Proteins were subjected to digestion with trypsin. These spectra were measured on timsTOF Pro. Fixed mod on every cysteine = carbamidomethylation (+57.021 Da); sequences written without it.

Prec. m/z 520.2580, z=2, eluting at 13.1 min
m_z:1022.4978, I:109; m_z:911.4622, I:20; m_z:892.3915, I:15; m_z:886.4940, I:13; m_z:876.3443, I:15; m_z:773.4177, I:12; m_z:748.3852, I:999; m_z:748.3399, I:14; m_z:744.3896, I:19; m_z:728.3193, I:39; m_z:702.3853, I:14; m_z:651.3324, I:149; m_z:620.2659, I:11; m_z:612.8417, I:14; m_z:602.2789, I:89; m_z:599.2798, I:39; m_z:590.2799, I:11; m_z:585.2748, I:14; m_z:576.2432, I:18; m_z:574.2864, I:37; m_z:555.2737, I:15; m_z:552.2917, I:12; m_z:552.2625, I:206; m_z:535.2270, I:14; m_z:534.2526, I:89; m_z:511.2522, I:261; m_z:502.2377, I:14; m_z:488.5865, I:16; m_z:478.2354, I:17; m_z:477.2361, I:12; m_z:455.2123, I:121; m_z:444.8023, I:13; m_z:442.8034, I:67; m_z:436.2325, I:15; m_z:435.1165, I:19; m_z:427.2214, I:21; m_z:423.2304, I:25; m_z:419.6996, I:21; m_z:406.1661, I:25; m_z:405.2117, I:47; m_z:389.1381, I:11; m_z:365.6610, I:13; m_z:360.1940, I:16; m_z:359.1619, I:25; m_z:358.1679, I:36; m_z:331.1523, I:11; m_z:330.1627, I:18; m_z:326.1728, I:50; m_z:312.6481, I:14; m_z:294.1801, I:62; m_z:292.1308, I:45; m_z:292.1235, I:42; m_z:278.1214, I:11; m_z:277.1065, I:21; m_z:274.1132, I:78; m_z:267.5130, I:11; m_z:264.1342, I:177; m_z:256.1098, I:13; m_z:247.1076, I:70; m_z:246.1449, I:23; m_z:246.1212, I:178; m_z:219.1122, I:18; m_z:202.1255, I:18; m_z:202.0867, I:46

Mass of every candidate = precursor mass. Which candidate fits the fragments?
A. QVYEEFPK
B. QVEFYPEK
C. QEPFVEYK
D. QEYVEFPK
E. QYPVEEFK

Pick E, QYPVEEFK.

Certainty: 0.99
Explained peaks: 294.1801 = y2 | 423.2304 = y3 | 552.2625 = y4 | 651.3324 = y5 | 326.1728 = y5(2+) | 748.3852 = y6 | 911.4622 = y7 | 292.1308 = b2 | 405.2117 = y3-18 | 534.2526 = y4-18 | 274.1132 = b2-18 | 599.2798 = b5-18 | 728.3193 = b6-18 | 264.1342 = a2 | 511.2522 = parent-18(2+) | 360.1940 = YPV internal | 455.2123 = PVEE internal | 602.2789 = PVEEF internal